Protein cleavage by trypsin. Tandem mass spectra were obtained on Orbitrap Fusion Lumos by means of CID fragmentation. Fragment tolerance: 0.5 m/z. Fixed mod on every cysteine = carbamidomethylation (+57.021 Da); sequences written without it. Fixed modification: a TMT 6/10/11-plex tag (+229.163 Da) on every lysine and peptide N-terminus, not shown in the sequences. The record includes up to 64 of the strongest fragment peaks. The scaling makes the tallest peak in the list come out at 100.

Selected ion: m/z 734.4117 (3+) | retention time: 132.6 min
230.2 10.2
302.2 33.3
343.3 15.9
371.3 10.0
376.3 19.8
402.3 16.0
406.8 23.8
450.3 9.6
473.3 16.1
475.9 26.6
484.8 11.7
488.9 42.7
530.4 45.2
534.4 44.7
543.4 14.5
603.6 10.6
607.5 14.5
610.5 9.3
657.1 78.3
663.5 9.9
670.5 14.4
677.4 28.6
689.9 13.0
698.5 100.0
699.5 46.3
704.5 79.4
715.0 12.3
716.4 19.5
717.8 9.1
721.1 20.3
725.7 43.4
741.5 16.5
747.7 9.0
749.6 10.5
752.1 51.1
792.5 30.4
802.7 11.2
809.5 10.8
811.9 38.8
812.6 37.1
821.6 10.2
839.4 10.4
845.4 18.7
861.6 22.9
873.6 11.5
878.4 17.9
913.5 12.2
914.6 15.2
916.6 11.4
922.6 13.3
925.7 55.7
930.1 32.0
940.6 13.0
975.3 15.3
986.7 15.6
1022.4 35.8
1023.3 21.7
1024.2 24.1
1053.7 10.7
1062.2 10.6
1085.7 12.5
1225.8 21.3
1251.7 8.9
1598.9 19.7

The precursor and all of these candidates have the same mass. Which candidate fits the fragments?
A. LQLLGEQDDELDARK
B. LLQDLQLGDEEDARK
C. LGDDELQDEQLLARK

B
Matched fragment ions of the b and y series: 8 for A, 16 for B and 9 for C.

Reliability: 0.99
Interpreted peaks:
376.3,y_1
603.6,y_3
302.2,y_3^2
488.9,y_6^2
752.1,y_11^2
809.5,y_12^2
873.6,y_13^2
930.1,y_14^2
343.3,b_1
812.6,b_5
940.6,b_6
1053.7,b_7
1225.8,b_9
1598.9,b_12
913.5,b_14^2
922.6,b_6-H2O